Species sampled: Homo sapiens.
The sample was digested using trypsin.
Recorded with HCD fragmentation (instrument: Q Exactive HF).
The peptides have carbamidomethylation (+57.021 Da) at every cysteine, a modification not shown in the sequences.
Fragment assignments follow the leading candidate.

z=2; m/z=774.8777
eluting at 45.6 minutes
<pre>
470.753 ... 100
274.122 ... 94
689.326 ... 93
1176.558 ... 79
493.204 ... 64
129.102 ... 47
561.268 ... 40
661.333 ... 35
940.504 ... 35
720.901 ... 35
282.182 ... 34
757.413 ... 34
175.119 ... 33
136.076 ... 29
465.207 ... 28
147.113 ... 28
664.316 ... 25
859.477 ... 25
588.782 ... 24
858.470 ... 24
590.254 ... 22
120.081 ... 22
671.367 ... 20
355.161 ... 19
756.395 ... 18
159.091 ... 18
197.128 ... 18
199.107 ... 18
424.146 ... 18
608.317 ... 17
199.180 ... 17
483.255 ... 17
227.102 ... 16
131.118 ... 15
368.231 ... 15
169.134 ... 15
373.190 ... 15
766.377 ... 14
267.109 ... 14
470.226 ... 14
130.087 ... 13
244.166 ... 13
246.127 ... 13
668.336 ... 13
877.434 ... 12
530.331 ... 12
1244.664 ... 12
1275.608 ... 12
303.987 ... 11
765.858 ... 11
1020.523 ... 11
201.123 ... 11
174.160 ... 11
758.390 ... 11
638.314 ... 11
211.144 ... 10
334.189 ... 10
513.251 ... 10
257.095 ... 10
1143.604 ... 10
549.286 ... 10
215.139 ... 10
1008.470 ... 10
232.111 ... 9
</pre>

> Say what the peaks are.
129.102  y1-H2O
130.087  y1-NH3
147.113  y1
246.127  a2
274.122  b2
373.190  b3
513.251  int. PAMNV
549.286  y5
588.782  y11++
638.314  y12++
664.316  y6
765.858  parent-H2O++
877.434  y8
1008.470  y9
1176.558  y11
1275.608  y12

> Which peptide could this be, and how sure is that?
1. LCVPAMNVN[+0.9840]DSVTK (prob. 0.95)

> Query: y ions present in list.
y1, y5, y6, y8, y9, y11 and y12.

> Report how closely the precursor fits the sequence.
We calculate m/z 774.8735, so the error is +5.5 ppm.

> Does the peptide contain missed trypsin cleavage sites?
Count: 0.